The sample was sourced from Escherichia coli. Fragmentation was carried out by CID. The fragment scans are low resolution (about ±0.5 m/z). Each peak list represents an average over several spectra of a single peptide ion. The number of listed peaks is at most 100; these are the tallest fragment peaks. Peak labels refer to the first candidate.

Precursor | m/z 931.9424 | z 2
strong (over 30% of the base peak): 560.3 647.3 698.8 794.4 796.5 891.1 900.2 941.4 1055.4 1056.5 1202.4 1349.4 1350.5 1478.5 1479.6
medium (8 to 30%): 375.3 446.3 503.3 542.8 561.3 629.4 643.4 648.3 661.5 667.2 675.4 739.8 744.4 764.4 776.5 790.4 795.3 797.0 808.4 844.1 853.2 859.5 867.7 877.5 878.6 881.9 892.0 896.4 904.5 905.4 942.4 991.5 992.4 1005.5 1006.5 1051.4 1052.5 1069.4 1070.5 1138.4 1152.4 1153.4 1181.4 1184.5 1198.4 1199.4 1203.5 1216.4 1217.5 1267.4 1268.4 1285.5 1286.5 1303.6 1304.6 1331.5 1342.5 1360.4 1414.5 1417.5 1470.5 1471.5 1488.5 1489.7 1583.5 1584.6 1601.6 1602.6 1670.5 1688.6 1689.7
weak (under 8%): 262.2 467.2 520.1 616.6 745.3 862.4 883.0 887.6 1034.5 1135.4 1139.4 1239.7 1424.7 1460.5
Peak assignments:
y2 +SR: 262.2
y3 +L: 375.3
y4 +A: 446.3
y5 +G: 503.3
y6 +G: 560.3
y7 +S: 647.3
y8 +F: 794.4
y9 +M[Oxidation]: 941.4
y10 +N: 1055.4
y11 +F: 1202.4
y12 +M[Oxidation]: 1349.4
y12++: 675.4
y13 +E: 1478.5
y13++: 739.8
y14++ +I: 796.5
b6: 661.5
b7 +F: 808.4
b9 +NM[Oxidation]: 1069.4
b10 +F: 1216.4
b11 +S: 1303.6
b12 +G: 1360.4
b13 +G: 1417.5
b14 +A: 1488.5
b15 +L: 1601.6
b16 +S: 1688.6
y11-H2O: 1184.5
y12-H2O: 1331.5
b7-H2O: 790.4
b8-H2O: 904.5
b8-NH3: 905.4
b9-H2O: 1051.4
b10-H2O: 1198.4
b11-H2O: 1285.5
b12-H2O: 1342.5
b14-H2O: 1470.5
y6 M+1: 561.3
y7 M+1: 648.3
y8 M+1: 795.3
y9 M+1: 942.4
b9-H2O M+1: 1052.5
y10 M+1: 1056.5
b9 M+1: 1070.5
y11 M+1: 1203.5
b10 M+1: 1217.5
y12 M+1: 1350.5
b14-H2O M+1: 1471.5
y13 M+1: 1479.6
b14 M+1: 1489.7
b15 M+1: 1602.6
b16 M+1: 1689.7
First choice: GTIIEM[Oxidation]FNM[Oxidation]FSGGALSR - 0.99
Modified residues: oxidation on M6 and oxidation on M9; Elemental formula: C80H127N21O26S2; Calculated mass: 1861.8703 Da; Cleavages seen: 14 of 16; Protein: Protein translocase subunit SecY (secY, P0AGA2); Position in protein: 58-74; Order taken from the database: G1-I3